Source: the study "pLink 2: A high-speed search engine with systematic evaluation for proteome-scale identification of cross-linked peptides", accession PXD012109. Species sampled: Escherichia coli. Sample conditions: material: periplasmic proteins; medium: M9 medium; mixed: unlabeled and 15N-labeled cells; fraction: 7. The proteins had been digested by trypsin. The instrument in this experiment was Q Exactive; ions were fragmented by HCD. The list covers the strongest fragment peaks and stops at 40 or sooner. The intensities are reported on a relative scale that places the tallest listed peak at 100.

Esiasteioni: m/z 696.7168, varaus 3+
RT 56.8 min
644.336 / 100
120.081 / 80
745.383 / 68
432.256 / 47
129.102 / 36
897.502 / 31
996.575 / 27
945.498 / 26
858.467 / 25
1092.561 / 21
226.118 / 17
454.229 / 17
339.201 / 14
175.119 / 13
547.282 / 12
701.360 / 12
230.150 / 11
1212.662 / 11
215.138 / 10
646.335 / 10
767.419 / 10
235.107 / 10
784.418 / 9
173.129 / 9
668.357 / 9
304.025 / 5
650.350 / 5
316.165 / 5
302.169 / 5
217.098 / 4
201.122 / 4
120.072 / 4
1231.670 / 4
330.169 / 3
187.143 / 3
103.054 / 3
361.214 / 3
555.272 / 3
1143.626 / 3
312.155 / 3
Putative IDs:
#1 TKPQIDTLVFSITPDASVR [0.99]
Modifications: none
Precursor error: +1.1 ppm
Share of listed intensity explained: 85%
Backbone bonds with an ion: 11 of 18
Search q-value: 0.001
Protein: Dipeptide-binding protein (dppA, P23847)
Position in protein: 235-253
Observed mass: 2087.129 Da
Specificity: one end was not made by the enzyme
Stretches of unproven order: T1-K2, P3-T7, A16-V18
Peak annotations: Imm-F at 120.081 | int SI-CO at 173.129 | y1 at 175.119 | int TL-CO at 187.143 | int SI at 201.122 | int TL at 215.138 | int FS-H2O at 217.098 | int PQ at 226.118 | b2 at 230.150 | int FS at 235.107 | int SIT at 302.169 | int PQI at 339.201 | y4 at 432.256 | int PQID at 454.229 | y5 at 547.282 | int PQIDT at 555.272 | y6 at 644.336 | int PQIDTL at 668.357 | y7 at 745.383 | b7 at 784.418 | y8 at 858.467 | b8 at 897.502 | y9 at 945.498 | b9 at 996.575 | y10 at 1092.561 | b11-H2O at 1212.662